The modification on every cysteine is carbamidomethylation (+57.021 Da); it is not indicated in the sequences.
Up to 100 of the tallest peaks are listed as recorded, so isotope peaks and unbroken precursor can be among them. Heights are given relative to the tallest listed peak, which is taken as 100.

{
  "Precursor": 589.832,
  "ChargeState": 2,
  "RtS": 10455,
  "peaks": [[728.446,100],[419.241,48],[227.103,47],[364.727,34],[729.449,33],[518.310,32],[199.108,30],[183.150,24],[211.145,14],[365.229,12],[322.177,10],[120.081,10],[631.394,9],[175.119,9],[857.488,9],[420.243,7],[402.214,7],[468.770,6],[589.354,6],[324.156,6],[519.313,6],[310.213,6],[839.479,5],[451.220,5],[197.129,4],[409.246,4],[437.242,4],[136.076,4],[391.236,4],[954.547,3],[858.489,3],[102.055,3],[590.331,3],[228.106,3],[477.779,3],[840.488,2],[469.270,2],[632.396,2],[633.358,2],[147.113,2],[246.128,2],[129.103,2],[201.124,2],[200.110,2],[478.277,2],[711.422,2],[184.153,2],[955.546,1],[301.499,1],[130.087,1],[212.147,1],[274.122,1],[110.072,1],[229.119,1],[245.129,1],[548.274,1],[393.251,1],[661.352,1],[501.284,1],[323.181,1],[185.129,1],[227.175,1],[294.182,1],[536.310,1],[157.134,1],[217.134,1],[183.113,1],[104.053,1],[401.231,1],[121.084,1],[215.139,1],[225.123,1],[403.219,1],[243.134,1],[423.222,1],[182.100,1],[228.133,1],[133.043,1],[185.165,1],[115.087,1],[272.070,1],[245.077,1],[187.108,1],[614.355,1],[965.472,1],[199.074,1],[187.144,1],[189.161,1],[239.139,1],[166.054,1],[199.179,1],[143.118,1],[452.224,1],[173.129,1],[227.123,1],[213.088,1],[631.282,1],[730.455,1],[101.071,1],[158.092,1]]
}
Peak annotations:
* 175.119 = y_1 +R
* 419.241 = y_3 +PF
* 518.310 = y_4 +V
* 631.394 = y_5 +I
* 728.446 = y_6 +P
* 364.727 = y_6^2
* 954.547 = y_8 +PE
* 477.779 = y_8^2
* 225.123 = b_2 +(-17.03)-QL
* 322.177 = b_3 +P
* 451.220 = b_4 +E
* 548.274 = b_5 +P
* 661.352 = b_6 +I
* 158.092 = y_1-NH3
* 401.231 = y_3-H2O
* 402.214 = y_3-NH3
* 501.284 = y_4-NH3
* 711.422 = y_6-NH3
* 468.770 = y_8-H2O^2
* 197.129 = a_2
* 294.182 = a_3
* 423.222 = a_4
* 633.358 = a_6
* 183.150 = int(LP-CO)
* 199.108 = int(PE-CO)
* 211.145 = int(LP)
* 217.134 = int(PF-CO)
* 227.103 = int(PE)
* 245.129 = int(PF)
* 310.213 = int(PIV)
* 324.156 = int(PEP)
* 437.242 = int(LPEP)
* 536.310 = int(PEPIV)
* 101.071 = immonium Q
* 102.055 = immonium E
* 120.081 = immonium F
* 121.084 = immonium F 13C
* 184.153 = int(LP-CO) 13C
* 200.110 = int(PE-CO) 13C
* 212.147 = int(LP) 13C
* 228.106 = int(PE) 13C
* 323.181 = b_3 13C
* 365.229 = y_6^2 13C
* 403.219 = y_3-NH3 13C
* 420.243 = y_3 13C
* 452.224 = b_4 13C
* 469.270 = y_8-H2O^2 13C
* 478.277 = y_8^2 13C
* 519.313 = y_4 13C
* 632.396 = y_5 13C
* 729.449 = y_6 13C
* 730.455 = y_6 13C2
* 955.546 = y_8 13C
Interpretation: (-17.03)-QLPEPIVPFR (prob. 0.99)
Share of listed intensity explained: 87%

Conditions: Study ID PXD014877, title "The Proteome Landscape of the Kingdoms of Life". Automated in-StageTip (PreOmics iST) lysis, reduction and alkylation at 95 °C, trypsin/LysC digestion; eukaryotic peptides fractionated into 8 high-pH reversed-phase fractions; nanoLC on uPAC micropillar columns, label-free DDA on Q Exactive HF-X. Sample details: organism: Gallus gallus; fraction: high-pH fraction 7. Proteolysis: trypsin. Fragmentation mode: HCD.